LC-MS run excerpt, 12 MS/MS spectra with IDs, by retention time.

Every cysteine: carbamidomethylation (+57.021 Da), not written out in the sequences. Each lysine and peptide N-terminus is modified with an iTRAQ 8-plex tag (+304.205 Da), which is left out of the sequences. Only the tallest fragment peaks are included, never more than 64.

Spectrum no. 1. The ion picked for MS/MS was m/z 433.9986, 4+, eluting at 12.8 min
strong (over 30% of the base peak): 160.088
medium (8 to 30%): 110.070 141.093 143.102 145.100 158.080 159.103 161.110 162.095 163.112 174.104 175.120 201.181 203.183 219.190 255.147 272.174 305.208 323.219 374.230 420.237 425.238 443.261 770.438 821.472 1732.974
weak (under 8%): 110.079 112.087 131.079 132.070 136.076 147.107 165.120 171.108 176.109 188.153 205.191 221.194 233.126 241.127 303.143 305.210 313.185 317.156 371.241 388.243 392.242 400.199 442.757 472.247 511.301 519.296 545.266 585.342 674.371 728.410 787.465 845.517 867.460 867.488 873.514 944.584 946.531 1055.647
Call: SATREPPYRVPR
Probability: 0.90
Modified residues: only the fixed ones
Error: -2.0 ppm
Precursor neutral mass: 1731.965 Da
Peaks accounted for: {"imm(R-NH3)": 112.087, "imm(Y)": 136.076, "y(1)": 175.120, "y(2)-NH3": 255.147, "y(2)": 272.174, "y(3)": 371.241, "b(1)": 392.242, "b(5)^2": 425.238, "y(7)^2": 442.757, "y(9)^2": 585.342, "y(6)-NH3": 770.438, "y(6)": 787.465, "y(7)-NH3": 867.488, "b(6)": 946.531, "precursor": 1732.974}

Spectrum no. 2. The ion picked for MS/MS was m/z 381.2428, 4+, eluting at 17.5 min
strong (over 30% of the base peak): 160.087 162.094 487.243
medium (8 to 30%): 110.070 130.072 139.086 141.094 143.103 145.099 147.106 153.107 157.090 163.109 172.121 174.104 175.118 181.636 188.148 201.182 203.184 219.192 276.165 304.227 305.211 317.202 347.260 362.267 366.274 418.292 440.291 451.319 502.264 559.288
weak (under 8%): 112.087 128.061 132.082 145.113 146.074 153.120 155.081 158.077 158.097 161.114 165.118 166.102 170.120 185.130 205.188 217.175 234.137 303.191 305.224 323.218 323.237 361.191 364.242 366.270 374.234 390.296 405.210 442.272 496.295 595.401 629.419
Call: LLKGPETR
Probability: 0.90
Modified residues: only the fixed ones
Error: -5.2 ppm
Precursor neutral mass: 1520.942 Da
Peaks accounted for: {"imm(R-NH3)": 112.087, "y(2)-NH3^2": 130.072, "y(1)": 175.118, "y(2)": 276.165, "cleaved tag": 305.211, "a(1)": 390.296, "y(3)": 405.210, "b(1)": 418.292, "y(6)^2": 496.295, "y(4)": 502.264, "y(5)": 559.288}

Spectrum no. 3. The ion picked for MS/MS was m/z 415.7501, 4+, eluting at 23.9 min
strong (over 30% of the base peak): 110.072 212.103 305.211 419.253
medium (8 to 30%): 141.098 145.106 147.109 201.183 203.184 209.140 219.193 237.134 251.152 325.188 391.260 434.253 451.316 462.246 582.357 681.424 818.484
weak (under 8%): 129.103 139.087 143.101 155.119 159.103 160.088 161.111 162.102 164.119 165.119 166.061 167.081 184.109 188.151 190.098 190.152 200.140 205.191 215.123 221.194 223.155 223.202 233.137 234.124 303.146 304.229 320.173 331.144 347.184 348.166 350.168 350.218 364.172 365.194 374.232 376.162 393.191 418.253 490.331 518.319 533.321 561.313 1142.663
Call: NVPNLHVMK
Probability: 0.99
Modified residues: only the fixed ones
Error: -2.3 ppm
Precursor neutral mass: 1658.971 Da
Peaks accounted for: {"imm(H)": 110.072, "cleaved tag": 305.211, "int. PNL": 325.188, "int. LHV": 350.218, "int. NLH": 365.194, "a(1)": 391.260, "b(1)": 419.253, "y(1)": 451.316, "int. PNLH": 462.246, "a(2)": 490.331, "b(2)": 518.319, "int. PNLHV": 561.313, "y(2)": 582.357, "y(3)": 681.424, "y(4)": 818.484, "y(7)": 1142.663}

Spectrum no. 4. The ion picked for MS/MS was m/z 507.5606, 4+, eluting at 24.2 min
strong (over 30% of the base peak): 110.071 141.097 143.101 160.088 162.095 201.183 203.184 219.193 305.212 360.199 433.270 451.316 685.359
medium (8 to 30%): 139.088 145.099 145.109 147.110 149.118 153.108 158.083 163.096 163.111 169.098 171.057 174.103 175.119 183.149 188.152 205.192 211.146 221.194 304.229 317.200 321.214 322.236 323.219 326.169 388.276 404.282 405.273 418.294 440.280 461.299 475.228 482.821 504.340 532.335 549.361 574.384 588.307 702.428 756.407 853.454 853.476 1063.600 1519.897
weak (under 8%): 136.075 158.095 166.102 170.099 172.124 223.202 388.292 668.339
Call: QVKPLPAPLDGQR
Probability: 0.99
Modified residues: only the fixed ones
Error: -0.8 ppm
Precursor neutral mass: 2026.213 Da
Peaks accounted for: {"y(1)-NH3": 158.095, "y(1)": 175.119, "cleaved tag": 305.212, "int. PLD": 326.169, "y(3)": 360.199, "a(1)": 405.273, "b(1)": 433.270, "y(4)": 475.228, "b(3)^2": 482.821, "a(2)": 504.340, "b(2)": 532.335, "y(5)": 588.307, "y(6)-NH3": 668.339, "y(6)": 685.359, "y(7)": 756.407, "y(8)": 853.454, "y(10)": 1063.600}

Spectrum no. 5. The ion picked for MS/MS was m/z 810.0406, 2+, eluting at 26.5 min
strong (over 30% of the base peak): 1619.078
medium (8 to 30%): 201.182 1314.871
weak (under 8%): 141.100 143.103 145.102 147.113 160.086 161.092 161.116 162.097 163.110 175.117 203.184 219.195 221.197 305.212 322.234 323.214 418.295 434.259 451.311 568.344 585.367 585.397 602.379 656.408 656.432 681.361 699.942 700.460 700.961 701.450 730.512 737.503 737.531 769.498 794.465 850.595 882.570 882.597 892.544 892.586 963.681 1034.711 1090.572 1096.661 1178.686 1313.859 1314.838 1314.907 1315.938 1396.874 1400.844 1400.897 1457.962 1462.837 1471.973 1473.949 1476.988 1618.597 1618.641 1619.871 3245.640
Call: KIIAPLVTR
Probability: 0.90
Modified residues: only the fixed ones
Error: -5.5 ppm
Precursor neutral mass: 1618.067 Da
Peaks accounted for: {"y(1)": 175.117, "cleaved tag": 305.212, "y(5)-NH3": 568.344, "y(5)": 585.367, "y(6)": 656.408, "b(1)": 737.503, "y(7)": 769.498, "b(2)": 850.595, "y(8)": 882.570, "b(3)": 963.681, "b(4)": 1034.711, "precursor": 1619.078}

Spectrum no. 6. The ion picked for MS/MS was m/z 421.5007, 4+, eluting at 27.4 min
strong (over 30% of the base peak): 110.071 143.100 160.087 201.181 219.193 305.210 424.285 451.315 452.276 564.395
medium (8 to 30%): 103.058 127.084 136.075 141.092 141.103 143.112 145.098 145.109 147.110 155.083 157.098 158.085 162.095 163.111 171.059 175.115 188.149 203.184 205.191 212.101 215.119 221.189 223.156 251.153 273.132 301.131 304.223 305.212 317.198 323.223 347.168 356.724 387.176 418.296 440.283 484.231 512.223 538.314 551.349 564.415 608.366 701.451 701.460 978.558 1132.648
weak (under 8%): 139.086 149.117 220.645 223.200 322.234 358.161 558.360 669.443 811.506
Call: FVGPGGYHLK
Probability: 0.99
Modified residues: only the fixed ones
Error: -1.7 ppm
Precursor neutral mass: 1681.974 Da
Peaks accounted for: {"imm(H)": 110.071, "imm(Y)": 136.075, "int. GPG": 212.101, "cleaved tag": 305.210, "a(1)": 424.285, "y(1)": 451.315, "b(1)": 452.276, "int. PGGYH": 512.223, "y(7)^2": 538.314, "b(2)": 551.349, "y(2)": 564.395, "b(3)": 608.366, "y(3)": 701.460, "y(6)": 978.558, "y(8)": 1132.648}

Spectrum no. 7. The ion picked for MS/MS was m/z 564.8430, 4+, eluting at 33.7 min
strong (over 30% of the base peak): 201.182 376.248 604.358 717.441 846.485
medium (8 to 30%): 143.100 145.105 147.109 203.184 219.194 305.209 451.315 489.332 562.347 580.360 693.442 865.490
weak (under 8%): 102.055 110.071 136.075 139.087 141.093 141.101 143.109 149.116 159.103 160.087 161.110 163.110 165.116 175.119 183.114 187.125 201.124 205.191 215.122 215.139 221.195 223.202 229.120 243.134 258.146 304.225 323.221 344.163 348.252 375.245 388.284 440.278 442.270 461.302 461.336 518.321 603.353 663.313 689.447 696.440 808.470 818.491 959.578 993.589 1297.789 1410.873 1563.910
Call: ALDLELKGDIEK
Probability: 0.99
Modified residues: only the fixed ones
Error: -3.4 ppm
Precursor neutral mass: 2255.343 Da
Peaks accounted for: {"imm(E)": 102.055, "int. LD-CO": 201.124, "int. LE-CO": 215.139, "int. LD": 229.120, "int. LE": 243.134, "a(1)": 348.252, "b(1)": 376.248, "y(1)": 451.315, "a(2)": 461.336, "b(2)": 489.332, "y(2)-H2O": 562.347, "y(2)": 580.360, "b(3)": 604.358, "a(4)": 689.447, "y(3)": 693.442, "b(7)^2": 696.440, "b(4)": 717.441, "y(4)": 808.470, "y(9)-NH3^2": 818.491, "b(5)": 846.485, "y(5)": 865.490, "y(6)": 1297.789, "y(7)": 1410.873, "b(9)": 1563.910}

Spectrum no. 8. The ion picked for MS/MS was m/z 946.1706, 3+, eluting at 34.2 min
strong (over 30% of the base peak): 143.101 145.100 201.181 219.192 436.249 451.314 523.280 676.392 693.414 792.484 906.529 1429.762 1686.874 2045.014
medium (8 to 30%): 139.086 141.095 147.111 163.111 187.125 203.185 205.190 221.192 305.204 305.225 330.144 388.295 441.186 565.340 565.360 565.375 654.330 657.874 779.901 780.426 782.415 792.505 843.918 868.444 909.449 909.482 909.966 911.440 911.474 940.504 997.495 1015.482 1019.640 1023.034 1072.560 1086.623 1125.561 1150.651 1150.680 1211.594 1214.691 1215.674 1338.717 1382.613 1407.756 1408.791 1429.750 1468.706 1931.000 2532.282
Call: MSMKEVDEQMLNVQNK
Probability: 0.99
Modified residues: only the fixed ones
Error: -5.7 ppm
Precursor neutral mass: 2835.490 Da
Peaks accounted for: {"b(1)": 436.249, "y(1)": 451.314, "b(2)": 523.280, "y(2)": 565.360, "b(3)": 654.330, "b(6)^2": 657.874, "y(3)-NH3": 676.392, "y(3)": 693.414, "b(8)^2": 779.901, "int. SMKE": 780.426, "y(4)": 792.484, "y(5)": 906.529, "b(10)^2": 909.449, "precursor-NH3^3": 940.504, "b(12)^2": 1023.034, "b(13)^2": 1072.560, "b(4)": 1086.623, "y(7)": 1150.651, "b(5)": 1215.674, "y(9)": 1407.756, "b(7)": 1429.762, "b(9)": 1686.874, "b(11)": 1931.000, "b(12)": 2045.014}

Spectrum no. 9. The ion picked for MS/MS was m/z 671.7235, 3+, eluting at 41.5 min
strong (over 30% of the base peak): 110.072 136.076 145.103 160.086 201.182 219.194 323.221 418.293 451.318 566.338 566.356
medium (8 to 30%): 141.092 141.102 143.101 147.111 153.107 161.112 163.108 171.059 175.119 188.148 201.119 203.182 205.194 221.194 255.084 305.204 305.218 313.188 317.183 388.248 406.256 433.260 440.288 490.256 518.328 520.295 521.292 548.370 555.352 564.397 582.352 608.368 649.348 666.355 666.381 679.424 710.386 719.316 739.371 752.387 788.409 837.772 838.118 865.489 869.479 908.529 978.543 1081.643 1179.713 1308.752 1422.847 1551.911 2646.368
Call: IHPFHVLIALETYR
Probability: 0.90
Modified residues: only the fixed ones
Error: -1.4 ppm
Precursor neutral mass: 2012.149 Da
Peaks accounted for: {"imm(H)": 110.072, "imm(Y)": 136.076, "y(1)": 175.119, "b(1)": 418.293, "b(2)": 555.352, "y(6)": 752.387, "y(7)": 865.489, "y(8)": 978.543}

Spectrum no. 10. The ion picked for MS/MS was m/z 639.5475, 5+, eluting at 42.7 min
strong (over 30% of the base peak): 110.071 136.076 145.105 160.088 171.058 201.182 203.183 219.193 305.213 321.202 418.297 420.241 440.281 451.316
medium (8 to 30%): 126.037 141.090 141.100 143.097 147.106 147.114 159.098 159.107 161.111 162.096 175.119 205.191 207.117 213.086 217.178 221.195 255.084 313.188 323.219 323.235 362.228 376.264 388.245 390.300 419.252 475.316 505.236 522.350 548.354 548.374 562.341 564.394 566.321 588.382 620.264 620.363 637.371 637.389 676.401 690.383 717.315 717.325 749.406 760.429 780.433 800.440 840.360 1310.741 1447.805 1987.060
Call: DSIEKEHVEEISELFYDAK
Probability: 0.99
Modified residues: only the fixed ones
Error: +1.6 ppm
Precursor neutral mass: 3192.701 Da
Peaks accounted for: {"imm(H)": 110.071, "imm(Y)": 136.076, "cleaved tag": 305.213, "b(1)": 420.241, "y(1)": 451.316, "y(2)": 522.350, "b(3)": 620.363, "y(3)": 637.389, "b(4)": 749.406, "y(4)": 800.440, "b(6)": 1310.741, "b(7)": 1447.805, "b(12)-H2O": 1987.060}

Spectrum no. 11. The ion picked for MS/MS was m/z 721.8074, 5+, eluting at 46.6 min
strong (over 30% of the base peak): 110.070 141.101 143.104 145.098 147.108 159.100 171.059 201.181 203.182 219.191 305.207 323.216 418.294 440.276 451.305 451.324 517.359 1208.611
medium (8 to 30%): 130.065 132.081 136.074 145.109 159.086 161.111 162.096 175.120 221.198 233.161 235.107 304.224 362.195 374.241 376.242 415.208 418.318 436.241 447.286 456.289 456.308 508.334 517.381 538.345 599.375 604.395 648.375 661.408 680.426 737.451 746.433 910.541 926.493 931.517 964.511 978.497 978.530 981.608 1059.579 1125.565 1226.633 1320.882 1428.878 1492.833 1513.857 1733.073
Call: LVSGSDDFTLFLWSPAEDKKPLAR
Probability: 0.99
Modified residues: only the fixed ones
Error: -1.7 ppm
Precursor neutral mass: 3604.001 Da
Peaks accounted for: {"y(1)": 175.120, "int. LFL": 374.241, "b(1)": 418.294, "y(4)": 456.289, "b(2)": 517.359, "b(3)": 604.395, "b(4)": 661.408, "y(11)^2": 910.541, "b(7)": 978.497, "b(8)": 1125.565, "b(9)-H2O": 1208.611, "y(6)": 1320.882}

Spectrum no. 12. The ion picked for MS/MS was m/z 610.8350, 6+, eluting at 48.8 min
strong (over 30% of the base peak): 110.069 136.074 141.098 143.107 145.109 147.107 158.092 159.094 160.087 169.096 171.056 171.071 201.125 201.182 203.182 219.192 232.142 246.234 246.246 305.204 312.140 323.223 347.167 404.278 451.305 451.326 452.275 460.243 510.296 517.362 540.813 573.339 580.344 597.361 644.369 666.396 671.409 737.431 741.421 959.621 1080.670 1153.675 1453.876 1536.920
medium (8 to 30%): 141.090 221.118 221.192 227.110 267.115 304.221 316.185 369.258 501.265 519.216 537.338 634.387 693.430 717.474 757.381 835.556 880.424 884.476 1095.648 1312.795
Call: VLLSLEHGVWAPNLHFHNPNPEIPALLDGR
Probability: 0.90
Modified residues: only the fixed ones
Error: -0.4 ppm
Precursor neutral mass: 3658.966 Da
Peaks accounted for: {"imm(H)": 110.069, "y(1)-NH3": 158.092, "imm(W)": 159.094, "y(2)": 232.142, "y(3)": 347.167, "b(1)": 404.278, "y(4)": 460.243, "b(2)": 517.362, "y(10)^2": 540.813, "y(5)": 573.339, "y(6)": 644.369, "b(4)": 717.474, "y(7)": 741.421, "b(6)": 959.621, "b(8)": 1153.675}

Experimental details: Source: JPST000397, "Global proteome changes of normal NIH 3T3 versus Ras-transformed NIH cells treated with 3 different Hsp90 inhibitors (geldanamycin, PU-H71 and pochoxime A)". Sample source (organism): Mus musculus. Cell pellets after 24 h inhibitor or DMSO treatment; tryptic digestion, iTRAQ 8-plex labelling, peptide fractionation, LC-MS/MS on TripleTOF 5600, quantification with ProteinPilot. The sample: material: cultured fibroblast cells; time: 24 h treatment; medium: DMEM with 10% fetal bovine serum; mixed in run: normal NIH-3T3 and Ras-transformed NIH-3T3 cells treated with vehicle (DMSO), geldanamycin, PU-H71 or pochoxime A. Proteolysis was carried out with trypsin. MS/MS acquired on TripleTOF 5600.